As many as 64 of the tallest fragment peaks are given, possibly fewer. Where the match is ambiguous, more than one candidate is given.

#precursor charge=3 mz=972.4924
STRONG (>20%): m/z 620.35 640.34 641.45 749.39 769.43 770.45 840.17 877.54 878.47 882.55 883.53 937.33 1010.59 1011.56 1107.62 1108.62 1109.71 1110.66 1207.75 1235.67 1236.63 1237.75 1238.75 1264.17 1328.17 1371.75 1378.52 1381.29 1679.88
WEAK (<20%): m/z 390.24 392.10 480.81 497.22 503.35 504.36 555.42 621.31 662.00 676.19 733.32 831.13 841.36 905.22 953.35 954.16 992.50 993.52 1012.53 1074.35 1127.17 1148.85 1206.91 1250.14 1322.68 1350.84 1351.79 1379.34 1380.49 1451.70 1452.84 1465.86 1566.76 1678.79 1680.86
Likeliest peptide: [TMTpro]-SLDEQTEQSENLQVQLEHLQSR
Posterior probability: 0.99
Close rivals: nothing close
PTMs: a TMTpro tag on the N-terminus
Elemental formula: C115[13C]7H200N34[15N]2O46
Error: -1.3 ppm
Bond coverage: 16 of 21
Neutral mass: 2914.455 Da
Residues whose order the peaks leave open: S1-D3, T6-E7, Q20-R22
Assigned peaks: 840.17 (b12^2); 640.34 (y5); 1010.59 (y8); 769.43 (y6); 1109.71 (y9); 1237.75 (y10); 1107.62 (b7); 620.35 (b3); 882.55 (y7); 1011.56 (y8 isotope); 1235.67 (b8); 877.54 (b5); 1238.75 (y10 isotope); 1108.62 (b7 isotope); 1236.63 (b8 isotope); 749.39 (b4); 878.47 (b5 isotope); 641.45 (y5 isotope); 770.45 (y6 isotope); 662.00 (b9^2); 733.32 (y12^2); 993.52 (y8-NH3); 503.35 (y4); 905.22 (y15^2); 1678.79 (b12); 1148.85 (y19^2); 831.13 (b12-H2O^2); 1074.35 (b16^2); 390.24 (y3); 1451.70 (b10); 621.31 (b3 isotope); 1322.68 (b9); 676.19 (y11^2); 992.50 (y8-H2O); 1350.84 (y11)

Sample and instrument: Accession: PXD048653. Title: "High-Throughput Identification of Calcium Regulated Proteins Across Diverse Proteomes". Source organism: Homo sapiens. Recorded for this sample: strain: HEK293T; material: cell lysate, soluble fraction after heating; treatment: thermal gradient 42-62 °C (PISA); fraction: 3. Digestion enzyme: trypsin. Mass spectrometer Orbitrap Eclipse, fragmentation CID. The fragment scans are low resolution (about ±0.5 m/z).